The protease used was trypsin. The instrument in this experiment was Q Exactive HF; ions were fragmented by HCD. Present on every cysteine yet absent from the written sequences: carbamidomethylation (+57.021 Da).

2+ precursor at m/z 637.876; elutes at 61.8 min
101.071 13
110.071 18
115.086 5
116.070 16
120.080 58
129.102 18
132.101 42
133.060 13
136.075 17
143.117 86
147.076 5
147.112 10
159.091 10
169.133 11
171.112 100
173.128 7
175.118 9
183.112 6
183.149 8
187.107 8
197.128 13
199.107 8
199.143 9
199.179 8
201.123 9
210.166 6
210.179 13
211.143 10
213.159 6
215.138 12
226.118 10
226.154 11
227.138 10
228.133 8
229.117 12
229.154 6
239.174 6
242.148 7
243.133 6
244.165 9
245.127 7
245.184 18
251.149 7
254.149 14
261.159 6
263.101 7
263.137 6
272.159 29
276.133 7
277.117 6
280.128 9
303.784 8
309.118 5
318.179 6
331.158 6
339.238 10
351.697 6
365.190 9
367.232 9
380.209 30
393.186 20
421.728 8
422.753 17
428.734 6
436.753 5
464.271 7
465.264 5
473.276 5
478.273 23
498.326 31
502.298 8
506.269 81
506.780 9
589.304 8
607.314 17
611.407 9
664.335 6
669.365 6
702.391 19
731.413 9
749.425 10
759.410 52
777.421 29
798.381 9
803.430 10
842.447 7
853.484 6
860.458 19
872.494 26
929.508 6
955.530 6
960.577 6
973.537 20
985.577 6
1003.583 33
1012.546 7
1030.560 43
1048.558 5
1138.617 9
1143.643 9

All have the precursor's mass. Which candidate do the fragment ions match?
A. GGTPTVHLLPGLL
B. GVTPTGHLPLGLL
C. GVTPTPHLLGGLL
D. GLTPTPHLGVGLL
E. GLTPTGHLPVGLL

E

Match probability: 98%
Annotation: [(171.112, "b2"), (143.117, "a2"), (506.269, "PTGHL internal"), (759.410, "b8-H2O"), (1030.560, "b11"), (132.101, "y1"), (1003.583, "y10"), (498.326, "y5"), (380.209, "b8-H2O^2"), (777.421, "b8"), (272.159, "b3"), (478.273, "b10-H2O^2"), (973.537, "b10"), (393.186, "PTGH internal"), (245.184, "y2"), (110.071, "immonium H"), (254.149, "b3-H2O"), (197.128, "PV internal"), (215.138, "LT internal"), (169.133, "PV-CO internal"), (749.425, "a8"), (211.143, "LP internal"), (244.165, "a3"), (611.407, "y6"), (367.232, "LPVG internal"), (1143.643, "b12"), (506.780, "b11-H2O^2"), (183.149, "LP-CO internal"), (502.298, "y10^2"), (199.107, "TP internal"), (1012.546, "b11-H2O"), (251.149, "HL internal"), (428.734, "b9-H2O^2"), (664.335, "b7"), (985.577, "y10-H2O"), (955.530, "b10-H2O")]